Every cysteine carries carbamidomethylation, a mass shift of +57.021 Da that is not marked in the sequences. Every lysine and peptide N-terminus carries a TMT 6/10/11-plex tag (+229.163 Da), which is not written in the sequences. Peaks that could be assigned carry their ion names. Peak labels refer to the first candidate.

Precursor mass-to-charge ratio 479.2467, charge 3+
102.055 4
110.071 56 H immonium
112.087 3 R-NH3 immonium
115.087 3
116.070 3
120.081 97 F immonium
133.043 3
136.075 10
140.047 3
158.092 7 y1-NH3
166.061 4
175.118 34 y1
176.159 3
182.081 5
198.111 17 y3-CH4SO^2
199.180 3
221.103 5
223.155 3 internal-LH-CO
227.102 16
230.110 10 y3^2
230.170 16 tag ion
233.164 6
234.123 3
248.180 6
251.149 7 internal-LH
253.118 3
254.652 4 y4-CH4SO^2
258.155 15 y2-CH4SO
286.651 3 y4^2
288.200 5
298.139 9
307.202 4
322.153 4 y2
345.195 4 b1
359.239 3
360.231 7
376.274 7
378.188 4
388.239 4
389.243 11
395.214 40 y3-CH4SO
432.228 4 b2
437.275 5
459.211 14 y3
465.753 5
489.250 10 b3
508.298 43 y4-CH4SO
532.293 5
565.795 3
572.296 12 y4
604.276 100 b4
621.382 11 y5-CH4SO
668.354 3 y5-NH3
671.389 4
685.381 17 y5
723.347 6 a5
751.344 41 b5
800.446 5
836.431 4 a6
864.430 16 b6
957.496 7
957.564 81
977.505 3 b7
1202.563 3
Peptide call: DSGDFLLHM[Oxidation]R
Certainty: 99%
Also possible: nothing close
Modified residues: oxidation on M9
Molecular formula: C59[13C]4H99N16[15N]O19S
Precursor mass error: +3.8 ppm
Organism: Nematostella vectensis
Measured neutral mass: 1434.718 Da

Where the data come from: The origin of the sample is Nematostella vectensis. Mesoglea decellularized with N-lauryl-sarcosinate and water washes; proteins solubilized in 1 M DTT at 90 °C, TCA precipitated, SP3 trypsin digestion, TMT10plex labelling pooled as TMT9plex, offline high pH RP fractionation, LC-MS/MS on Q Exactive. The sample: material: decellularized mesoglea (extracellular matrix). Protease: trypsin. The mass spectrometer used for acquisition was Q Exactive.